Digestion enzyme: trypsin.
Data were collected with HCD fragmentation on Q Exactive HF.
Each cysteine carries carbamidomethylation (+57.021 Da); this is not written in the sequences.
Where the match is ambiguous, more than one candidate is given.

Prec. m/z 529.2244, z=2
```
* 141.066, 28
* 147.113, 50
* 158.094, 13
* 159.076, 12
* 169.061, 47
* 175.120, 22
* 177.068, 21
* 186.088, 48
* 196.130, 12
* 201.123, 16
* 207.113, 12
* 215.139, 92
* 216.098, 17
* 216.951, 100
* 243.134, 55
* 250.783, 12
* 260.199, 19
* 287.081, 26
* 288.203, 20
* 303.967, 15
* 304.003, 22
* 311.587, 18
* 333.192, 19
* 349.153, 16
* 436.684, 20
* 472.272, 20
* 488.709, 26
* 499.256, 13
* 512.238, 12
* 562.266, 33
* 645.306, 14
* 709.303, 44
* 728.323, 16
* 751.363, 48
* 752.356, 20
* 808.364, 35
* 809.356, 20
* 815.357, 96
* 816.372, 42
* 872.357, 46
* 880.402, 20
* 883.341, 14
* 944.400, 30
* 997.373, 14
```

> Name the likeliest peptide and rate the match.
1) ANYM(ox)DNWK [firm, 99%]

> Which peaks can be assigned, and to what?
mz,ion
147.113,y1
333.192,y2
562.266,y4
709.303,y5
872.357,y6
436.684,y6^2
186.088,b2
349.153,b3
808.364,y6-64
169.061,b2-17
158.094,a2

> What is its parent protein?
Nucleoporin SEH1 (SEH1L, A7YY75), residues 307 to 314.

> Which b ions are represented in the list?
b2 and b3.

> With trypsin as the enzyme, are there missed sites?
There are none.

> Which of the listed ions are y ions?
y1, y2, y4, y5 and y6.